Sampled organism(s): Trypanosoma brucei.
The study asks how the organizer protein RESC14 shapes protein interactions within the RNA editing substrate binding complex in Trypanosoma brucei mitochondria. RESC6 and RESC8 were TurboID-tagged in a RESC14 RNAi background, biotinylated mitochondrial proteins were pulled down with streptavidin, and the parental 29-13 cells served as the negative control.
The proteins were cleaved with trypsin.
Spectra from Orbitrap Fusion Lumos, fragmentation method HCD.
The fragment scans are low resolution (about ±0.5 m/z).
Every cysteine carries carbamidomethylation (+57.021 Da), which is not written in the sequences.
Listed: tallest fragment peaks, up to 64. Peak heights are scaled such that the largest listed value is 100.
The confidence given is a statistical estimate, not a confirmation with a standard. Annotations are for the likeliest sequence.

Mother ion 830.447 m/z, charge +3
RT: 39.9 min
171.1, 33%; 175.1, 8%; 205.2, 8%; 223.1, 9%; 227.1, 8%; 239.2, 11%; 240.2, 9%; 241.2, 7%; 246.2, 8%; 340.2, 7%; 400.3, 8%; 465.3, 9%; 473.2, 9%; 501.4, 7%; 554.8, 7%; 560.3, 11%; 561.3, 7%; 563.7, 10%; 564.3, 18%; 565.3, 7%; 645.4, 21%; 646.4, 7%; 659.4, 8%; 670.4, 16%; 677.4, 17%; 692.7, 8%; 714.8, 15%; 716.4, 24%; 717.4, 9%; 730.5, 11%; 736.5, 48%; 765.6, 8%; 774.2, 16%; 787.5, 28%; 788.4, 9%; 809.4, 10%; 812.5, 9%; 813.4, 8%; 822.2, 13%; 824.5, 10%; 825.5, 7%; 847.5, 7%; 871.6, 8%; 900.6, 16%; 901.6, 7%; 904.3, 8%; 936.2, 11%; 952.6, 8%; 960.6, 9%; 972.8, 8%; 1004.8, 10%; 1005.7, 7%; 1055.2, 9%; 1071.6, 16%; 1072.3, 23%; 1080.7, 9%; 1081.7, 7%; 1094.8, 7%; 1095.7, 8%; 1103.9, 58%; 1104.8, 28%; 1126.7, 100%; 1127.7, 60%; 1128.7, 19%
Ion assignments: y_1 +R (175.1), y_2 +A (246.2), y_4 +PG (400.3), y_5 +T (501.4), y_7 +GS (645.4), y_8 +A (716.4), y_9 +A (787.5), y_10 +L (900.6), y_12 +PE (1126.7), y_12++ (563.7), y_15++ +M[Oxidation]QK (765.6), y_16++ +L (822.2), y_17++ +V (871.6), y_18++ +E (936.2), y_19++ +H (1004.8), y_19+++ (670.4), y_20++ +T (1055.2), y_21++ +P (1103.9), y_21+++ (736.5), b_2 +AV (171.1), b_8 (847.5), b_9 +L (960.6), p-H2O+++ (824.5), y_7 M+1 (646.4), y_8 M+1 (717.4), y_9 M+1 (788.4), y_10 M+1 (901.6), y_12 M+1 (1127.7)
Proposed sequence: AVIPTHEVLM[Oxidation]QKPELAAGSTPGAR (high)
Mods: oxidation on M10; Chemical formula: C108H181N31O34S; Theoretical neutral mass: 2488.3108 Da; Share of listed intensity explained: 59%; Bond coverage: 17 of 23; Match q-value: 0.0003; Protein: Uncharacterized protein (Tb09.211.3000, Q38DK6); Protein positions: 387-410; Species: Trypanosoma brucei; Neutral mass: 2488.319 Da; Order not shown by the fragments: A1-V2, M10-K12, P13-E14, G18-S19, P21-G22